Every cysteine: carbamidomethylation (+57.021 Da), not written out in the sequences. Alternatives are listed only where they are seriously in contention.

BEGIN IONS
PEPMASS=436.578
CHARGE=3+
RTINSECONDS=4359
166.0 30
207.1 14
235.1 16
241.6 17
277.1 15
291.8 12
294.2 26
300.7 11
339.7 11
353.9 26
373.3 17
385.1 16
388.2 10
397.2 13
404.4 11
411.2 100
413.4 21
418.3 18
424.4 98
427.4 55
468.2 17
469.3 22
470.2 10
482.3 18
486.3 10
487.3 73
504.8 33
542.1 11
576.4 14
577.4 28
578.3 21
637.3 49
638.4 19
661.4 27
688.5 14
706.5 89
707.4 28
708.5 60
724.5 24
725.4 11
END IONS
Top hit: LR[Label:13C(6)15N(4)]IEDALNSTR[Label:13C(6)15N(4)] 0.75
Assignments: 300.7 y5++; 373.3 y3; 411.2 b7++; 468.2 b8++; 469.3 y4-H2O; 487.3 y4; 637.3 b5; 638.4 b5 isotope; 708.5 b6

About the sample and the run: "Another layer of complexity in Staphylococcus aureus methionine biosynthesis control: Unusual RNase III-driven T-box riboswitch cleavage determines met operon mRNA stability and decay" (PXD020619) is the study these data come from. Organism(s): Staphylococcus aureus subsp. aureus str. Newman. Digest: trypsin. Fragmentation was carried out by CID. Expect fragment mass errors of up to 0.5 m/z.